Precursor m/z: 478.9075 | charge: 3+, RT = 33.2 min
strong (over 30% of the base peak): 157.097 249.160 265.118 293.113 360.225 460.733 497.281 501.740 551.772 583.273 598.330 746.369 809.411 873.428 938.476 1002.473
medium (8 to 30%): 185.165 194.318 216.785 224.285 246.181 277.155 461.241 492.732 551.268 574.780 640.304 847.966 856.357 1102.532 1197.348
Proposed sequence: GVIYEM[+15.9949]QTHNVK 99%
Modified residues: oxidation on M6
Chemical formula: C62H99N17O20S
Explained intensity: 66%
Backbone bonds with an ion: 8 of 11
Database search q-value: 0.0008
Observed mass: 1433.701 Da
What each peak is: 583.273 y9++, 249.160 IY-CO internal, 265.118 YE-CO internal, 1002.473 y8, 497.281 y4, 157.097 b2, 938.476 y8-CH4SO, 293.113 YE internal, 360.225 y3, 598.330 y5, 873.428 y7, 501.740 y8++, 492.732 y8-H2O++, 246.181 y2, 551.268 y9-CH4SO++, 277.155 IY internal

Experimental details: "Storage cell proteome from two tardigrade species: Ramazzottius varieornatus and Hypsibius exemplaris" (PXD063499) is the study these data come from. Species in the dataset: Ramazzottius varieornatus and Hypsibius exemplaris. Experimental condition: material: storage cells; treatment: starved 48 h. The proteins underwent trypsin digestion. MS instrument: Orbitrap Exploris 480 | fragmentation: HCD.